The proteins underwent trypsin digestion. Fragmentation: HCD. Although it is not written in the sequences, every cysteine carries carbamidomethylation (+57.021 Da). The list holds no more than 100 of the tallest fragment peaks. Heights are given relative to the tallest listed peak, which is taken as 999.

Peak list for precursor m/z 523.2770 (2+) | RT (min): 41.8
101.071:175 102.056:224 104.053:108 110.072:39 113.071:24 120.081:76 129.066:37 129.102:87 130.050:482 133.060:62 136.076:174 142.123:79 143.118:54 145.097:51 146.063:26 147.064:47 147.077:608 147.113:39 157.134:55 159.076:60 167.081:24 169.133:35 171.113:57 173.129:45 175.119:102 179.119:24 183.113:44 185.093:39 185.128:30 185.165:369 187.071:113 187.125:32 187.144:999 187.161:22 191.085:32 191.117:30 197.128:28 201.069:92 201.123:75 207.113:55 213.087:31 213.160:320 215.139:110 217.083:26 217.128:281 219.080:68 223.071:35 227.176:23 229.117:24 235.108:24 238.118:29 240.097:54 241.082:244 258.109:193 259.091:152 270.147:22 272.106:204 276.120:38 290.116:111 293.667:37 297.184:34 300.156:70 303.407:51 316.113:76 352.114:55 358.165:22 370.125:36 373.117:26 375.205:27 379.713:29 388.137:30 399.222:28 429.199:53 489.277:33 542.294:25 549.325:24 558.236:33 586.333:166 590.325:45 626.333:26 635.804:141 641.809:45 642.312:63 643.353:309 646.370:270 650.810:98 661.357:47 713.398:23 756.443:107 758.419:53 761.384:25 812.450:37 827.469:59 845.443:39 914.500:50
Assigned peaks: y7 (643.353), b3-H2O (272.106), y6 (586.333), b3 (290.116), imm(M) (104.053), y8 (756.443), y1 (175.119), b2-H2O (201.069), b2 (219.080), y9 (827.469), y10 (914.500), y6++ (293.667), y5 (489.277), a2 (191.085), y7-NH3 (626.333)
Rank 1: MSALGPGGLSR
Chance of being right: 99%
Elemental formula: C43H76N14O14S
Matched intensity: 17%
Cleavages seen: 7 of 10
Stretches of unproven order: G7-S10